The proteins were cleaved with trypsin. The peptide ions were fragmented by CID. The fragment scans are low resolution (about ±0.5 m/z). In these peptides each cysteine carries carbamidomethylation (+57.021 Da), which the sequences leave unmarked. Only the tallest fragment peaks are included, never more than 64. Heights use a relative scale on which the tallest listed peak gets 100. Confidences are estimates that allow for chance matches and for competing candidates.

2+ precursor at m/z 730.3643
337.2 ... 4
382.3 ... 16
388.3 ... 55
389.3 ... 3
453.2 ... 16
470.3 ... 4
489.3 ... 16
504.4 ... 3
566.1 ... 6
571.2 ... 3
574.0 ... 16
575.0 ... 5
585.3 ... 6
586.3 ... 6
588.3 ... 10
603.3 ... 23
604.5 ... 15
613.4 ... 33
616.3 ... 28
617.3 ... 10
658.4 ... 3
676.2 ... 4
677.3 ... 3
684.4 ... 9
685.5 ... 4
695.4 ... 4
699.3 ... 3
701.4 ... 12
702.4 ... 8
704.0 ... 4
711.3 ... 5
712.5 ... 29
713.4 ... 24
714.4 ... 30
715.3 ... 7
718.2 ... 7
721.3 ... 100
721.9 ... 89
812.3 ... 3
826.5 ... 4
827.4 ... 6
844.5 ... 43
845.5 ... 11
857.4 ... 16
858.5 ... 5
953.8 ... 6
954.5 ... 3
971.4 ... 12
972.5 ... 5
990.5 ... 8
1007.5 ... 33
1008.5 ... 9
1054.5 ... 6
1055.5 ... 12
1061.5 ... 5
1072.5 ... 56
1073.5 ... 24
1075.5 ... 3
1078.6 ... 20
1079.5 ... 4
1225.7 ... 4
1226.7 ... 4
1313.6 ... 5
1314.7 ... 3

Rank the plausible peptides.
- AYFAYLQNTPGSK	0.99

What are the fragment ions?
p-H2O²⁺ = 721.3 | b9 = 1072.5 | y4 = 388.3 | y8 = 844.5 | y11²⁺ = 613.4 | y9 = 1007.5 | y7-NH3 = 714.4 | b5 = 616.3 | b9 iso1 = 1073.5 | y6 = 603.3 | y10 = 1078.6 | b7 = 857.4 | b4 = 453.2 | b3 = 382.3 | y5 = 489.3 | b8 = 971.4 | a6 = 701.4 | b9-NH3 = 1055.5 | y8 iso1 = 845.5 | a5 = 588.3 | b5 iso1 = 617.3 | y9 iso1 = 1008.5 | y9-NH3 = 990.5 | y7-NH3 iso1 = 715.3 | y8-NH3 = 827.4 | y6-NH3 = 586.3 | b9-H2O = 1054.5 | y6-H2O = 585.3 | b12 = 1313.6 | b6-H2O = 711.3 | b8 iso1 = 972.5 | y10-NH3 = 1061.5 | b7 iso1 = 858.5 | y11 = 1225.7 | y8-H2O = 826.5 | y10 iso1 = 1079.5 | y4 iso1 = 389.3 | y9²⁺ = 504.4 | b12 iso1 = 1314.7 | b8-NH3 = 954.5